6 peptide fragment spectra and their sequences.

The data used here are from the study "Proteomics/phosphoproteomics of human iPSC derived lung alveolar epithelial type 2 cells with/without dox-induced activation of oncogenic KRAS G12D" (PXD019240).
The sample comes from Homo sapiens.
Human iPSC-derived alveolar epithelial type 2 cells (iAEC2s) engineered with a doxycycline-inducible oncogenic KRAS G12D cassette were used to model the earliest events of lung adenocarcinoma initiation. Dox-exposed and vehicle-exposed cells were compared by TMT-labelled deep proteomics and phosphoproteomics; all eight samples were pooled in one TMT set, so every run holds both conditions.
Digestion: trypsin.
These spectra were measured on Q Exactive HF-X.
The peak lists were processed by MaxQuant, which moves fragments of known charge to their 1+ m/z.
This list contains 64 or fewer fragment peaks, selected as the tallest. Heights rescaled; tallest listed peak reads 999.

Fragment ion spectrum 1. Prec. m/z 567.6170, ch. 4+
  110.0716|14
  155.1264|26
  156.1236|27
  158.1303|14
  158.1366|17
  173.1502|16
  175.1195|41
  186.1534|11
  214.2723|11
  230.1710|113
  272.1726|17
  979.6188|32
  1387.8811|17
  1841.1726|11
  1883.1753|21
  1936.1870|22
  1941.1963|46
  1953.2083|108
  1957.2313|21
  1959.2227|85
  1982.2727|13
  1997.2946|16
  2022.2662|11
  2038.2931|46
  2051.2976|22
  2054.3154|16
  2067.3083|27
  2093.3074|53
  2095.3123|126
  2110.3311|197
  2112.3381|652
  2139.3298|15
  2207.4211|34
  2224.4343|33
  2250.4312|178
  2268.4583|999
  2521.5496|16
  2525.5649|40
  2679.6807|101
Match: [TMT6plex]-GHK[TMT6plex]VTK[TMT6plex]NVSK[TMT6plex]PR
Confidence: 90%
Ions assigned:
  110.0716|14 <immonium H>
  155.1264|26 <none>
  156.1236|27 <none>
  158.1303|14 <none>
  158.1366|17 <none>
  173.1502|16 <none>
  175.1195|41 <y1>
  186.1534|11 <none>
  214.2723|11 <none>
  230.1710|113 <tag ion>
  272.1726|17 <y2>
  979.6188|32 <none>
  1387.8811|17 <y8>
  1841.1726|11 <none>
  1883.1753|21 <none>
  1936.1870|22 <none>
  1941.1963|46 <none>
  1953.2083|108 <none>
  1957.2313|21 <none>
  1959.2227|85 <none>
  1982.2727|13 <none>
  1997.2946|16 <none>
  2022.2662|11 <none>
  2038.2931|46 <none>
  2051.2976|22 <none>
  2054.3154|16 <none>
  2067.3083|27 <none>
  2093.3074|53 <b11>
  2095.3123|126 <none>
  2110.3311|197 <none>
  2112.3381|652 <none>
  2139.3298|15 <none>
  2207.4211|34 <none>
  2224.4343|33 <none>
  2250.4312|178 <none>
  2268.4583|999 <none>
  2521.5496|16 <none>
  2525.5649|40 <none>
  2679.6807|101 <none>

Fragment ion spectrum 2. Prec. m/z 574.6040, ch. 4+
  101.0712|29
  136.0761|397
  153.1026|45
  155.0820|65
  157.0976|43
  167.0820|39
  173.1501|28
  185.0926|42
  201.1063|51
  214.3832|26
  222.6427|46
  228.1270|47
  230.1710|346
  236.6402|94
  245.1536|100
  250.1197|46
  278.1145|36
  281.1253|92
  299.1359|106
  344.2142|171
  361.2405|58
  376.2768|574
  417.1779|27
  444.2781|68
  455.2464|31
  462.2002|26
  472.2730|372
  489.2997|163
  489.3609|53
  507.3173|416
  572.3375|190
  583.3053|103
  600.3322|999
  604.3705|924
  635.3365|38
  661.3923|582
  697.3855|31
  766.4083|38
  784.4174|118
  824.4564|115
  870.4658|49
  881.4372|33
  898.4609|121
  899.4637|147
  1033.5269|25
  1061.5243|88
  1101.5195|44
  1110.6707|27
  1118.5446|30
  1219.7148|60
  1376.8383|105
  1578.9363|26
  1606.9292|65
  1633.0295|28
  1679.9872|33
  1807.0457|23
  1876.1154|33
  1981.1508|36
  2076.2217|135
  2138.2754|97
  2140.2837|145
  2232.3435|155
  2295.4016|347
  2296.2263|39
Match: [TMT6plex]-K[TMT6plex]ETSK[TMT6plex]DTETVLK[TMT6plex]
Confidence: 90%
Ions assigned:
  101.0712|29 <none>
  136.0761|397 <none>
  153.1026|45 <none>
  155.0820|65 <none>
  157.0976|43 <none>
  167.0820|39 <none>
  173.1501|28 <none>
  185.0926|42 <none>
  201.1063|51 <none>
  214.3832|26 <none>
  222.6427|46 <none>
  228.1270|47 <none>
  230.1710|346 <tag ion>
  236.6402|94 <none>
  245.1536|100 <none>
  250.1197|46 <none>
  278.1145|36 <none>
  281.1253|92 <none>
  299.1359|106 <none>
  344.2142|171 <none>
  361.2405|58 <none>
  376.2768|574 <y1>
  417.1779|27 <none>
  444.2781|68 <none>
  455.2464|31 <none>
  462.2002|26 <none>
  472.2730|372 <none>
  489.2997|163 <none>
  489.3609|53 <y2>
  507.3173|416 <none>
  572.3375|190 <none>
  583.3053|103 <none>
  600.3322|999 <none>
  604.3705|924 <none>
  635.3365|38 <none>
  661.3923|582 <none>
  697.3855|31 <none>
  766.4083|38 <none>
  784.4174|118 <none>
  824.4564|115 <none>
  870.4658|49 <none>
  881.4372|33 <none>
  898.4609|121 <none>
  899.4637|147 <none>
  1033.5269|25 <none>
  1061.5243|88 <none>
  1101.5195|44 <none>
  1110.6707|27 <none>
  1118.5446|30 <none>
  1219.7148|60 <none>
  1376.8383|105 <b6>
  1578.9363|26 <a8>
  1606.9292|65 <b8>
  1633.0295|28 <none>
  1679.9872|33 <none>
  1807.0457|23 <b10>
  1876.1154|33 <none>
  1981.1508|36 <none>
  2076.2217|135 <none>
  2138.2754|97 <none>
  2140.2837|145 <none>
  2232.3435|155 <none>
  2295.4016|347 <precursor>
  2296.2263|39 <none>

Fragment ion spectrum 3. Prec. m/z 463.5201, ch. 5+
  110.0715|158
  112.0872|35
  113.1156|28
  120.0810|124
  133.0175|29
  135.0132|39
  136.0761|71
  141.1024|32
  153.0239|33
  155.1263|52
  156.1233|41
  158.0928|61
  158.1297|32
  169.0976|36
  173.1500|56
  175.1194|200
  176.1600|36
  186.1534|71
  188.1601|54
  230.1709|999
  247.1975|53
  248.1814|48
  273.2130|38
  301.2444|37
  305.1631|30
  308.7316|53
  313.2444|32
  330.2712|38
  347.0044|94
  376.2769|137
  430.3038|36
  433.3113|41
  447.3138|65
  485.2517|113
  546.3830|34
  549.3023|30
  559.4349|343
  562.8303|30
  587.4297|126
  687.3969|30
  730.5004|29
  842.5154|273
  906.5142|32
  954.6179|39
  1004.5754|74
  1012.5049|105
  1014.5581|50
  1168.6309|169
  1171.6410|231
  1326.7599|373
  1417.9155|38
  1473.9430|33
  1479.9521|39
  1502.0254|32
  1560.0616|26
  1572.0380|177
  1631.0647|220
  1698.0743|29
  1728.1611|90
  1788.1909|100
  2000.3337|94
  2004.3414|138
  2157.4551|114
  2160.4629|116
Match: [TMT6plex]-K[TMT6plex]PAAAGVK[TMT6plex]K[TMT6plex]VAK[TMT6plex]
Confidence: 90%
Ions assigned:
  110.0715|158 <none>
  112.0872|35 <none>
  113.1156|28 <none>
  120.0810|124 <none>
  133.0175|29 <none>
  135.0132|39 <none>
  136.0761|71 <none>
  141.1024|32 <none>
  153.0239|33 <none>
  155.1263|52 <none>
  156.1233|41 <none>
  158.0928|61 <none>
  158.1297|32 <none>
  169.0976|36 <none>
  173.1500|56 <none>
  175.1194|200 <none>
  176.1600|36 <none>
  186.1534|71 <none>
  188.1601|54 <none>
  230.1709|999 <tag ion>
  247.1975|53 <none>
  248.1814|48 <none>
  273.2130|38 <none>
  301.2444|37 <none>
  305.1631|30 <none>
  308.7316|53 <none>
  313.2444|32 <none>
  330.2712|38 <none>
  347.0044|94 <none>
  376.2769|137 <y1>
  430.3038|36 <none>
  433.3113|41 <none>
  447.3138|65 <y2>
  485.2517|113 <none>
  546.3830|34 <y3>
  549.3023|30 <none>
  559.4349|343 <a1>
  562.8303|30 <none>
  587.4297|126 <b1>
  687.3969|30 <none>
  730.5004|29 <none>
  842.5154|273 <none>
  906.5142|32 <none>
  954.6179|39 <b6>
  1004.5754|74 <none>
  1012.5049|105 <none>
  1014.5581|50 <none>
  1168.6309|169 <none>
  1171.6410|231 <none>
  1326.7599|373 <none>
  1417.9155|38 <none>
  1473.9430|33 <none>
  1479.9521|39 <none>
  1502.0254|32 <none>
  1560.0616|26 <none>
  1572.0380|177 <none>
  1631.0647|220 <none>
  1698.0743|29 <none>
  1728.1611|90 <none>
  1788.1909|100 <none>
  2000.3337|94 <none>
  2004.3414|138 <none>
  2157.4551|114 <none>
  2160.4629|116 <none>

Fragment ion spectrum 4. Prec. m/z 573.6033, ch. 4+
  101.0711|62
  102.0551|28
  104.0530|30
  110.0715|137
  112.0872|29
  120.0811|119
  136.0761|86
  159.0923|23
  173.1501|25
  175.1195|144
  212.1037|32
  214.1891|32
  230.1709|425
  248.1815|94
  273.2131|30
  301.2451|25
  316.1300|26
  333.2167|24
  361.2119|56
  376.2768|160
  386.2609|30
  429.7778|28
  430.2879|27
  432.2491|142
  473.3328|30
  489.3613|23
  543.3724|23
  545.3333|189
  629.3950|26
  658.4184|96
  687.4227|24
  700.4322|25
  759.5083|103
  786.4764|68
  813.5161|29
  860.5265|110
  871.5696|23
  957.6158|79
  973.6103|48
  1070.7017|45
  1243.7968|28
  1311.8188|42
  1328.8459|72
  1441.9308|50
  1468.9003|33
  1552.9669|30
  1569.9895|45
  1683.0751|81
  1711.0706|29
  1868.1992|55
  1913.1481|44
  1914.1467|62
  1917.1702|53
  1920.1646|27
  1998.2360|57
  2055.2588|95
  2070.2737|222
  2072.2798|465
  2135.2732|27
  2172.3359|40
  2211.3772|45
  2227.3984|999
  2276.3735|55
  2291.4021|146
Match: [TMT6plex]-MAILQIM[Oxidation]K[TMT6plex]ELNK[TMT6plex]R
Confidence: 99%
Ions assigned:
  101.0711|62 <immonium Q>
  102.0551|28 <immonium E>
  104.0530|30 <immonium M>
  110.0715|137 <none>
  112.0872|29 <immonium R-17>
  120.0811|119 <none>
  136.0761|86 <none>
  159.0923|23 <none>
  173.1501|25 <none>
  175.1195|144 <y1>
  212.1037|32 <none>
  214.1891|32 <none>
  230.1709|425 <tag ion>
  248.1815|94 <none>
  273.2131|30 <none>
  301.2451|25 <none>
  316.1300|26 <none>
  333.2167|24 <a1>
  361.2119|56 <b1>
  376.2768|160 <none>
  386.2609|30 <none>
  429.7778|28 <none>
  430.2879|27 <none>
  432.2491|142 <b2>
  473.3328|30 <none>
  489.3613|23 <none>
  543.3724|23 <none>
  545.3333|189 <b3>
  629.3950|26 <y3-17>
  658.4184|96 <b4>
  687.4227|24 <none>
  700.4322|25 <none>
  759.5083|103 <y4>
  786.4764|68 <b5>
  813.5161|29 <none>
  860.5265|110 <none>
  871.5696|23 <none>
  957.6158|79 <none>
  973.6103|48 <none>
  1070.7017|45 <none>
  1243.7968|28 <none>
  1311.8188|42 <none>
  1328.8459|72 <y7-64>
  1441.9308|50 <y8-64>
  1468.9003|33 <b9-64>
  1552.9669|30 <none>
  1569.9895|45 <y9-64>
  1683.0751|81 <y10-64>
  1711.0706|29 <none>
  1868.1992|55 <none>
  1913.1481|44 <none>
  1914.1467|62 <none>
  1917.1702|53 <none>
  1920.1646|27 <none>
  1998.2360|57 <none>
  2055.2588|95 <none>
  2070.2737|222 <none>
  2072.2798|465 <none>
  2135.2732|27 <none>
  2172.3359|40 <none>
  2211.3772|45 <none>
  2227.3984|999 <none>
  2276.3735|55 <none>
  2291.4021|146 <precursor>

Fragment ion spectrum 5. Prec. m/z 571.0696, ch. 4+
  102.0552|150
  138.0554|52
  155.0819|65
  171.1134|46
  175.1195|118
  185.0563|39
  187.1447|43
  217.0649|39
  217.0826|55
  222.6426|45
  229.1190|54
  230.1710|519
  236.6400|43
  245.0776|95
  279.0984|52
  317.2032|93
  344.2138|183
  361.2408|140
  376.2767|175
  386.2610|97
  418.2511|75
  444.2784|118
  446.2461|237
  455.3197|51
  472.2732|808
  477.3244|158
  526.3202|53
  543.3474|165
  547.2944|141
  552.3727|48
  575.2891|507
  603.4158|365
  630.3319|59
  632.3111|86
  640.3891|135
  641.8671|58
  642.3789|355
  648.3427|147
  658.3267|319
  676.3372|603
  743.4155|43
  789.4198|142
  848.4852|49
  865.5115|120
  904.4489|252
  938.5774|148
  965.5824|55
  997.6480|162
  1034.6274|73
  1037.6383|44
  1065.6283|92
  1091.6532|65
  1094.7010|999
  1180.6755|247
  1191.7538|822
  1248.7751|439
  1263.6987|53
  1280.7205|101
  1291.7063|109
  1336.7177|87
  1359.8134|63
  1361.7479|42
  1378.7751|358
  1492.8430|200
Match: [TMT6plex]-SEETLDEGPPK[TMT6plex]YTK[TMT6plex]
Confidence: 99%
Ions assigned:
  102.0552|150 <immonium E>
  138.0554|52 <none>
  155.0819|65 <int GP>
  171.1134|46 <none>
  175.1195|118 <none>
  185.0563|39 <none>
  187.1447|43 <none>
  217.0649|39 <none>
  217.0826|55 <int DE-28>
  222.6426|45 <none>
  229.1190|54 <int LD>
  230.1710|519 <tag ion>
  236.6400|43 <none>
  245.0776|95 <int DE>
  279.0984|52 <none>
  317.2032|93 <b1>
  344.2138|183 <none>
  361.2408|140 <none>
  376.2767|175 <y1>
  386.2610|97 <none>
  418.2511|75 <a2>
  444.2784|118 <none>
  446.2461|237 <b2>
  455.3197|51 <int PK[TMT6plex]>
  472.2732|808 <none>
  477.3244|158 <y2>
  526.3202|53 <none>
  543.3474|165 <none>
  547.2944|141 <a3>
  552.3727|48 <int PPK[TMT6plex]>
  575.2891|507 <b3>
  603.4158|365 <none>
  630.3319|59 <none>
  632.3111|86 <none>
  640.3891|135 <y3>
  641.8671|58 <none>
  642.3789|355 <none>
  648.3427|147 <a4>
  658.3267|319 <b4-18>
  676.3372|603 <b4>
  743.4155|43 <none>
  789.4198|142 <b5>
  848.4852|49 <none>
  865.5115|120 <none>
  904.4489|252 <b6>
  938.5774|148 <none>
  965.5824|55 <none>
  997.6480|162 <y4>
  1034.6274|73 <none>
  1037.6383|44 <none>
  1065.6283|92 <none>
  1091.6532|65 <none>
  1094.7010|999 <y5>
  1180.6755|247 <none>
  1191.7538|822 <y6>
  1248.7751|439 <y7>
  1263.6987|53 <none>
  1280.7205|101 <none>
  1291.7063|109 <none>
  1336.7177|87 <none>
  1359.8134|63 <y8-18>
  1361.7479|42 <none>
  1378.7751|358 <none>
  1492.8430|200 <y9>

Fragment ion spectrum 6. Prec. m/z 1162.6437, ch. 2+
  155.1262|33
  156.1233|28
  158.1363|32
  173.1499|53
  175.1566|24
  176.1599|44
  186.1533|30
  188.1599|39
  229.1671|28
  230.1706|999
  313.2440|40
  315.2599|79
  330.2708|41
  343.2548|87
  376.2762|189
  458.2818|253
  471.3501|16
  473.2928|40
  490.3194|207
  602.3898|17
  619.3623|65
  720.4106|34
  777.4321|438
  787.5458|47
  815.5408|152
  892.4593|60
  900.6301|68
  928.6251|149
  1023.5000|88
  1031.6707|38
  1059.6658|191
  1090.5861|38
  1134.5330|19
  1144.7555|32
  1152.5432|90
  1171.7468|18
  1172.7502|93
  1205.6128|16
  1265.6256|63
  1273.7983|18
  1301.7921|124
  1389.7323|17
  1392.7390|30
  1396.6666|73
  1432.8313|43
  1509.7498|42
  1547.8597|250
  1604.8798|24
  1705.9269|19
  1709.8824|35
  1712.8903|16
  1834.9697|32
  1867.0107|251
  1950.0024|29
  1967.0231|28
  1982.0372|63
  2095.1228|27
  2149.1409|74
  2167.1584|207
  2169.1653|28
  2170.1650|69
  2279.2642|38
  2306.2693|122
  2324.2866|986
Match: [TMT6plex]-IDK[TMT6plex]LMIEMDGTENK[TMT6plex]
Confidence: 99%
Ions assigned:
  155.1262|33 <none>
  156.1233|28 <none>
  158.1363|32 <none>
  173.1499|53 <none>
  175.1566|24 <none>
  176.1599|44 <none>
  186.1533|30 <none>
  188.1599|39 <none>
  229.1671|28 <none>
  230.1706|999 <tag ion>
  313.2440|40 <none>
  315.2599|79 <a1>
  330.2708|41 <none>
  343.2548|87 <b1>
  376.2762|189 <y1>
  458.2818|253 <b2>
  471.3501|16 <int K[TMT6plex]L>
  473.2928|40 <y2-17>
  490.3194|207 <y2>
  602.3898|17 <int K[TMT6plex]LM>
  619.3623|65 <y3>
  720.4106|34 <y4>
  777.4321|438 <y5>
  787.5458|47 <a3>
  815.5408|152 <b3>
  892.4593|60 <y6>
  900.6301|68 <a4>
  928.6251|149 <b4>
  1023.5000|88 <y7>
  1031.6707|38 <a5>
  1059.6658|191 <b5>
  1090.5861|38 <none>
  1134.5330|19 <y8-18>
  1144.7555|32 <a6>
  1152.5432|90 <y8>
  1171.7468|18 <none>
  1172.7502|93 <b6>
  1205.6128|16 <none>
  1265.6256|63 <y9>
  1273.7983|18 <a7>
  1301.7921|124 <b7>
  1389.7323|17 <none>
  1392.7390|30 <none>
  1396.6666|73 <y10>
  1432.8313|43 <b8>
  1509.7498|42 <y11>
  1547.8597|250 <b9>
  1604.8798|24 <b10>
  1705.9269|19 <b11>
  1709.8824|35 <none>
  1712.8903|16 <none>
  1834.9697|32 <b12>
  1867.0107|251 <y12>
  1950.0024|29 <none>
  1967.0231|28 <none>
  1982.0372|63 <y13>
  2095.1228|27 <none>
  2149.1409|74 <none>
  2167.1584|207 <none>
  2169.1653|28 <none>
  2170.1650|69 <none>
  2279.2642|38 <none>
  2306.2693|122 <none>
  2324.2866|986 <precursor>